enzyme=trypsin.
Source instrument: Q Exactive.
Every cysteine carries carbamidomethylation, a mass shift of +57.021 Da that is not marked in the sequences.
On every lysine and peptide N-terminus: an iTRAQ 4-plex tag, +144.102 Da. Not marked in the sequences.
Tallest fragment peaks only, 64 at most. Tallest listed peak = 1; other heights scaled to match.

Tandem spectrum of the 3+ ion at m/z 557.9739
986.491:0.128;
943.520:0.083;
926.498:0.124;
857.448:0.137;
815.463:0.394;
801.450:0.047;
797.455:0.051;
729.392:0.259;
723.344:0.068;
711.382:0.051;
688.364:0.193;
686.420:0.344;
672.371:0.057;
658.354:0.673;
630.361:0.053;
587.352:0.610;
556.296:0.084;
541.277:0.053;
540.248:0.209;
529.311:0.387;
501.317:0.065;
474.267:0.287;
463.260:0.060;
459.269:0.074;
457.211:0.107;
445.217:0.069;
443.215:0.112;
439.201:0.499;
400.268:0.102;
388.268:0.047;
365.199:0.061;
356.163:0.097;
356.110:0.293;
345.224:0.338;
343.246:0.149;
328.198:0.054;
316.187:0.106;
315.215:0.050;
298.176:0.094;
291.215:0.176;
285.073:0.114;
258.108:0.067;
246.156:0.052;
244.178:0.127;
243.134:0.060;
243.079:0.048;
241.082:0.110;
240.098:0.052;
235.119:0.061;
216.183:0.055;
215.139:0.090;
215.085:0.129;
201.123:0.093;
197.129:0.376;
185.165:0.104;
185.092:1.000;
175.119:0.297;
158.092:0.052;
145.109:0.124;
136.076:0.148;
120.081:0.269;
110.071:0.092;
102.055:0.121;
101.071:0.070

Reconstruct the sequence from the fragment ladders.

Given a precursor m/z of 557.9739 and a charge of 3+, the neutral mass equals 1670.900 Da.

Reading the y ions from the C-terminus, with water plus a proton (19.018) as the start:
y1 175.119: +156.101 = R
y3 345.224: +170.105 = a mass that would fit A + V, or G + L/I
y4 474.267: +129.043 = E
y5 587.352: +113.085 = L/I
y6 686.420: +99.068 = V
y7 815.463: +129.043 = E
y8 943.520: +128.057 = Q
Whole peptide (MH+) minus the last y ion: 728.39 = a gap, not read here

Beginning at a proton (1.007), read the b ions from the N-terminus:
b1 244.178: +243.171 = V with the terminal +144.10
b2 343.246: +99.068 = V
b3 400.268: +57.022 = G
b4 529.311: +129.043 = E
b5 658.354: +129.043 = E
b6 729.392: +71.038 = A
b7 857.448: +128.056 = Q
b8 986.491: +129.043 = E

That gives VVGEEAQEVLE(170.105 Da)R; these steps do not settle the rest. Any L could be I.

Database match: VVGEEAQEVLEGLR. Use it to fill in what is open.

170.105: GL, 170.106 by calculation
Whole peptide: calculated 1670.896 Da, measured 1670.900.

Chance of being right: 99%
Peaks accounted for: 175.119: y(1), 345.224: y(3), 474.267: y(4), 587.352: y(5), 686.420: y(6), 815.463: y(7), 943.520: y(8), 244.178: b(1), 343.246: b(2), 400.268: b(3), 529.311: b(4), 658.354: b(5), 729.392: b(6), 857.448: b(7), 986.491: b(8), 158.092: y(1)-NH3, 328.198: y(3)-NH3, 797.455: y(7)-H2O, 926.498: y(8)-NH3, 463.260: y(8)-H2O++, 711.382: b(6)-H2O, 216.183: a(1), 501.317: a(4), 630.361: a(5), 215.139: internal LE-CO, 240.098: internal QE-H2O, 243.134: internal LE, 258.108: internal QE, 101.071: imm(Q), 102.055: imm(E), 145.109: whole tag